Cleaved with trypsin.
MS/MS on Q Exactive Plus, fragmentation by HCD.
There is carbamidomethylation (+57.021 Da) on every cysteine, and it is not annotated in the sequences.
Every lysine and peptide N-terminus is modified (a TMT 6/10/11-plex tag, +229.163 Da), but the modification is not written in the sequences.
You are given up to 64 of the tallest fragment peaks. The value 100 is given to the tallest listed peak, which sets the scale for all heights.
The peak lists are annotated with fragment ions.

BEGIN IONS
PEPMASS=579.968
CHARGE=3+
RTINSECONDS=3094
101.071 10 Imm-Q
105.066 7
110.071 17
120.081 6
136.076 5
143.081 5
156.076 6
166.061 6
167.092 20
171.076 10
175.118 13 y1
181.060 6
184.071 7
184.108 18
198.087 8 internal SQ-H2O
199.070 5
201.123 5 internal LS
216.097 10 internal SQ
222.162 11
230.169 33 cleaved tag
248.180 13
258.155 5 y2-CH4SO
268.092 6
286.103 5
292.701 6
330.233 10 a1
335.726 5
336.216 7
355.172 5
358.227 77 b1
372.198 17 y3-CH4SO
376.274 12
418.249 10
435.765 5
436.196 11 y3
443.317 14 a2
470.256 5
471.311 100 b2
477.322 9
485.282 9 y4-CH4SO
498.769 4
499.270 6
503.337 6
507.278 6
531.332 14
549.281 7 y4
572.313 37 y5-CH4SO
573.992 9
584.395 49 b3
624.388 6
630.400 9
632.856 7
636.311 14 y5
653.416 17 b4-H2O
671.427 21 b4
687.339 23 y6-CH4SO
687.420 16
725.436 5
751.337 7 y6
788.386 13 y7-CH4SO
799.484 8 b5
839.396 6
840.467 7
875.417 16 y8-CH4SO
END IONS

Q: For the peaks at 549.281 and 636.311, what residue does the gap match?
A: Gap of 87.030 observed, consistent with residue mass 87.032 for serine (S).

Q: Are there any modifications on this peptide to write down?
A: Yes, report oxidation on M12.

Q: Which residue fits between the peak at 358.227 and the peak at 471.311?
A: A difference of 113.084 is observed; it matches leucine or isoleucine (L/I), residue mass 113.084.

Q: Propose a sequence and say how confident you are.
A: QILSQSTDSLNM(+15.99)R, 99%

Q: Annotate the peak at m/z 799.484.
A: That's b5 at m/z 799.484, in other words the first 5 residues (QILSQ), charge 1+.

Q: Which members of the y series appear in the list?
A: y1, y3, y4, y5 and y6.

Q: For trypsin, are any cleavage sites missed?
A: No missed cleavages.

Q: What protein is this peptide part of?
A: Rho guanine nucleotide exchange factor 2 (Arhgef2, Q60875), residues 169 to 181.